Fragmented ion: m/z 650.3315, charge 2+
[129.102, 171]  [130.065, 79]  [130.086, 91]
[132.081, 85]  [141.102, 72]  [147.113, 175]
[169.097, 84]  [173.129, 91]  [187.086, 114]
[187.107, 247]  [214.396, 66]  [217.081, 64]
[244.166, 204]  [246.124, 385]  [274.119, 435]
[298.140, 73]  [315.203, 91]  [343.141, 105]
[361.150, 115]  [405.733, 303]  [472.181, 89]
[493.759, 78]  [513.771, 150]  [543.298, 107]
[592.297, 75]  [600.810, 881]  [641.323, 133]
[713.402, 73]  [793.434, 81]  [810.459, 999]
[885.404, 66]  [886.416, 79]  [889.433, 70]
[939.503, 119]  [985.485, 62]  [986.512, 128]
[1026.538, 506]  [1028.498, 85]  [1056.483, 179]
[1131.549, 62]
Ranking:
1. SWSEPGGRQAPK (0.90)
Mods: none
Formula: C56H86N18O18
Precursor mass error: +9.0 ppm
From protein: Metabotropic glutamate receptor 1 (Grm1, P97772)
Position in protein: 894-905
Neutral mass: 1298.648 Da
Termini: one end was not made by the enzyme
Ion assignments:
129.102	y1-H2O
130.086	y1-NH3
141.102	internal-AP-CO
147.113	y1
169.097	internal-AP
217.081	internal-SE
244.166	y2
246.124	a2
274.119	b2
315.203	y3
343.141	b3-H2O
361.150	b3
405.733	y8²⁺
472.181	b4-H2O
513.771	y10²⁺
641.323	parent-H2O²⁺
713.402	y7
793.434	y8-NH3
810.459	y8
939.503	y9
1026.538	y10
1028.498	a10
1056.483	b10

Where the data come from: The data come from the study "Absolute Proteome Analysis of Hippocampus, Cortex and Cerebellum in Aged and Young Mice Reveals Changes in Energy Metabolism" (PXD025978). Sample from Mus musculus. Conditions of this sample: strain: C57BL/10J; extract: SDS lysate, MED FASP LysC and trypsin digest. Enzyme used for proteolysis: trypsin. MS instrument: Q Exactive HF | fragmentation: HCD.